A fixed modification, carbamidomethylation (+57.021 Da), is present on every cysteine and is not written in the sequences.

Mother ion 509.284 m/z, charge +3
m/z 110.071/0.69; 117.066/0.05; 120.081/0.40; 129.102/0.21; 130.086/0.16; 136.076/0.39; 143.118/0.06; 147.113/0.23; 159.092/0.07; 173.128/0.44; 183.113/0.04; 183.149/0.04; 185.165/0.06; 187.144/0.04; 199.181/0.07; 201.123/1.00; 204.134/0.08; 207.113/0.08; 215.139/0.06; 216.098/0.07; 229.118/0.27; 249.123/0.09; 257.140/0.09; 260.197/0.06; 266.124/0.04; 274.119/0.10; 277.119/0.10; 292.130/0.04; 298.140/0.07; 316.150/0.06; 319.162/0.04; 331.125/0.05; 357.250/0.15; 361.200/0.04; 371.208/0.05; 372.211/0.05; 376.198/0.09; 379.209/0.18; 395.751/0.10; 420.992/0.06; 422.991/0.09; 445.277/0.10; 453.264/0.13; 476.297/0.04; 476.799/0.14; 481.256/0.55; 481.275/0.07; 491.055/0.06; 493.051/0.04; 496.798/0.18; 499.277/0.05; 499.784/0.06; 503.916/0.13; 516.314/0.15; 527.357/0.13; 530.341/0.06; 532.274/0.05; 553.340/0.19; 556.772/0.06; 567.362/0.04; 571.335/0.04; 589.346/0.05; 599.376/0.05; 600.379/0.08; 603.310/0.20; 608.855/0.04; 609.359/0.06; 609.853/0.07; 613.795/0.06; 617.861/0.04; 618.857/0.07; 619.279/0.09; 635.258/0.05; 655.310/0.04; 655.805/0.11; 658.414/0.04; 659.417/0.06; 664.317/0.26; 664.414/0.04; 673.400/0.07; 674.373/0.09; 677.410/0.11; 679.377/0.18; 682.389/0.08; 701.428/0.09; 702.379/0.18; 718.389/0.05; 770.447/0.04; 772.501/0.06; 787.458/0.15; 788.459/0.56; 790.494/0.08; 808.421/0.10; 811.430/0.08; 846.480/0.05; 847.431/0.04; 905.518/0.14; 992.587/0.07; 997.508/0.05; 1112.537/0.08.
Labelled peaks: y1 at 147.113, y2 at 260.197, y5 at 527.357, y6 at 664.414, y10 at 992.587, y10++ at 496.798, y11++ at 553.340, y12++ at 617.861, b3 at 292.130, y1-H2O at 129.102, y1-NH3 at 130.086, y12-H2O++ at 608.855, y13-H2O++ at 682.389, b3-H2O at 274.119, a2 at 117.066, internal GGT at 216.098, immonium H at 110.071, immonium F at 120.081, y12-H2O++ iso1 at 609.359
Best match: GSFEIGGTIHPVAIK
Assignment confidence: near certain, 99%
Mods: none; Chemical formula: C70H112N18O20; Bond coverage: 7 of 14; Protein match: Glycerol-3-phosphate acyltransferase 3 (GPAT3, Q53EU6); Protein's organism: Homo sapiens
Probable second peptide in the scan: DLSTIEPLK (2+, m/z 508.29): b2 at 229.118, b3 at 316.150, y3 at 357.250, y5 at 599.376, y7 at 787.458

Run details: The origin of the sample is Homo sapiens. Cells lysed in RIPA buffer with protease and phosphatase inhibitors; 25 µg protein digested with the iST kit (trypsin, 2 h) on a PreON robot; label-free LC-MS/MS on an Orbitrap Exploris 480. The proteins had been digested by trypsin. Acquisition: HCD on Orbitrap Exploris 480.